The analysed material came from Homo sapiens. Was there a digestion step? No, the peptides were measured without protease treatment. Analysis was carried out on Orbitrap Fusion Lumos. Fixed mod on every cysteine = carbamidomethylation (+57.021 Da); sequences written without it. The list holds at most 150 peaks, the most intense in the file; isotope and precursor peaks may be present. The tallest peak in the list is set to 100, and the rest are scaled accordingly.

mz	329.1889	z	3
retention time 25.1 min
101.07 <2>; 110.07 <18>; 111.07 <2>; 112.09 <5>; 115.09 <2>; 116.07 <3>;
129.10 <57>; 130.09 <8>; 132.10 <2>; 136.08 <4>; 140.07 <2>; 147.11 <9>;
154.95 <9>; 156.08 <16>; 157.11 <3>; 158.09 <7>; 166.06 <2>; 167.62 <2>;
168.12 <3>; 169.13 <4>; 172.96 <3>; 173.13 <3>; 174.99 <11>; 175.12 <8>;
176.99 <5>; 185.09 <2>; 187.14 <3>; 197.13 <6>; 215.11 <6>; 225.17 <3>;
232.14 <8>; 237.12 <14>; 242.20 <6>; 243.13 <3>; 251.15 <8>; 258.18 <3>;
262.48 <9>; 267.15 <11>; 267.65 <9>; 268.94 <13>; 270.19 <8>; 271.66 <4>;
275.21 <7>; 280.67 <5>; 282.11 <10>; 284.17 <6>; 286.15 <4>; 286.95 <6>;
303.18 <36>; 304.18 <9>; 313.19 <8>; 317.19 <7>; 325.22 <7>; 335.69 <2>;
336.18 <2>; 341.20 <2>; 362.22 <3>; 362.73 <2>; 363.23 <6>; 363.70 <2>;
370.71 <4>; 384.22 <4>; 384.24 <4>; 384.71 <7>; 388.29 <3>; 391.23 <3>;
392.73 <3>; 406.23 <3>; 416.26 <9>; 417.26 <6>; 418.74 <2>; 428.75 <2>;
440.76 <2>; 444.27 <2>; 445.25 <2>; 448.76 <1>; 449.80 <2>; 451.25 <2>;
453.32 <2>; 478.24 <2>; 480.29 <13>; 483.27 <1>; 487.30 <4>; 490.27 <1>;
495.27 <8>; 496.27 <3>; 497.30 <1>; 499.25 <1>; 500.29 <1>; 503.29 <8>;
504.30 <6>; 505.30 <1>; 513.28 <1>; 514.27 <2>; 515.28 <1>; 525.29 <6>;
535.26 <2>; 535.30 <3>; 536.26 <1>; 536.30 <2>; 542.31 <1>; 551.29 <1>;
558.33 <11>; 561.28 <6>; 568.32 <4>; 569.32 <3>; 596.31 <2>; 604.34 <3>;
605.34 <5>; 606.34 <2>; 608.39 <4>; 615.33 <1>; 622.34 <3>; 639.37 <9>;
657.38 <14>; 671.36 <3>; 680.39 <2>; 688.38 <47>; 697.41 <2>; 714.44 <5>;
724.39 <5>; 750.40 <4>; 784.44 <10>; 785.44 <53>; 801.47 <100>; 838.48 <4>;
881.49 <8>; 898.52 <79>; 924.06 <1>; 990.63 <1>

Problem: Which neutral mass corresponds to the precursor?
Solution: Neutral mass: 984.545 Da; formula: (m/z − 1.00728) × 3.

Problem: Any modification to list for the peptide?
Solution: None to report.

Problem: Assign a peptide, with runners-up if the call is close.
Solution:
#1 SPSRAARQL: 99%

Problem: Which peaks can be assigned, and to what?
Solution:
101.07,Imm-Q
112.09,Imm-R-17
132.10,y(1)
185.09,b(2)
243.13,y(2)-17
363.70,b(7)^2+
392.73,y(7)-17^2+
416.26,y(3)
440.76,y(8)-18^2+
483.27,int. PSRAA
487.30,y(4)
558.33,y(5)
639.37,int. PSRAAR
697.41,y(6)-17
714.44,y(6)
784.44,y(7)-17
801.47,y(7)
881.49,y(8)-17
898.52,y(8)

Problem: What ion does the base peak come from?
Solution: Peak m/z 801.47 -> y(7): the last 7 residues (SRAARQL), charge 1+.